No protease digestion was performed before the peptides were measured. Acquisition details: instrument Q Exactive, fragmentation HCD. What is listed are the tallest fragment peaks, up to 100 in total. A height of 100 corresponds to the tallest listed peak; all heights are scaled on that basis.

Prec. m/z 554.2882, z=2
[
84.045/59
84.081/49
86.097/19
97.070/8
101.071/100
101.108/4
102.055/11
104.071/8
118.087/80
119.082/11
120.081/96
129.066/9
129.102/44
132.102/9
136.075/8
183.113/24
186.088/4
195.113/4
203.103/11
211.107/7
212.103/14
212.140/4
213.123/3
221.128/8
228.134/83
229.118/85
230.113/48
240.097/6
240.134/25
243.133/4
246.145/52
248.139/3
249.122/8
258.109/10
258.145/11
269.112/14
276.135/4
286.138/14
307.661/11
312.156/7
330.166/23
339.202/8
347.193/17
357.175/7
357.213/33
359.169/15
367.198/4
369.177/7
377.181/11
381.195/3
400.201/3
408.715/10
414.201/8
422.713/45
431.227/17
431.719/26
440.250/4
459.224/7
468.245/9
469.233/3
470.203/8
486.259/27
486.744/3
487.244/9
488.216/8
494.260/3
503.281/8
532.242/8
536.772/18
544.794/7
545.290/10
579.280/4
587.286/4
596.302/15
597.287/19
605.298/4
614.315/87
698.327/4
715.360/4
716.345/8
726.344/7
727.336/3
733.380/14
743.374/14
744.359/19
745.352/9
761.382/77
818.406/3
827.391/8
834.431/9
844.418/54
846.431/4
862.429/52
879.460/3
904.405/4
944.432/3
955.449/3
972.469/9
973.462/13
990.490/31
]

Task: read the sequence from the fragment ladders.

Converting the precursor at m/z 554.2882 (2+) to neutral mass gives 1106.562 Da.

For the y series, read from the C-terminus and start from water plus a proton (19.018):
y1 118.087: +99.069 = V
y2 246.145: +128.058 = Q
y3 347.193: +101.048 = T
y4 494.260: +147.067 = F
Going from the last y ion to the whole peptide (MH+): 613.31 = residues left unassigned

b fragments, read from the N-terminus, starting with one proton (1.007):
b2 258.145: +257.138 = a gap that fits E + K, or R + T (order open)
b3 357.213: +99.068 = V
b4 486.259: +129.046 = E
b5 614.315: +128.056 = Q
b6 761.382: +147.067 = F
b7 862.429: +101.047 = T
b8 990.490: +128.061 = Q
From the final b ion to the whole peptide (MH+ minus water): 99.07 = V

Result: (257.138 Da)VEQFTQV, incomplete where a mass is shown.

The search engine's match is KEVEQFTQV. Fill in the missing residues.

KE weighs 257.138, for the gap of 257.138.
Peptide mass: 1106.561 Da (calculated).

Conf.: high, 99%
Peak identities:
84.045: immonium E-H2O
84.081: immonium K-NH3
101.071: immonium Q
101.108: a1
102.055: immonium E
118.087: y1
120.081: immonium F
212.103: internal TQ-H2O
221.128: internal FT-CO
228.134: y2-H2O
229.118: y2-NH3
230.113: internal TQ
240.097: internal EQ-H2O
240.134: b2-H2O
246.145: y2
248.139: internal QF-CO
249.122: internal FT
258.109: internal EQ
258.145: b2
276.135: internal QF
307.661: b5++
330.166: y3-NH3
339.202: b3-H2O
347.193: y3
357.175: internal VEQ
357.213: b3
359.169: internal QFT-H2O
377.181: internal QFT
381.195: b6++
422.713: b7-H2O++
431.719: b7++
468.245: b4-H2O
469.233: b4-NH3
486.259: b4
486.744: b8-H2O++
494.260: y4
596.302: b5-H2O
597.287: b5-NH3
605.298: y5-NH3
614.315: b5
743.374: b6-H2O
744.359: b6-NH3
761.382: b6
834.431: a7
844.418: b7-H2O
862.429: b7
972.469: b8-H2O
973.462: b8-NH3
990.490: b8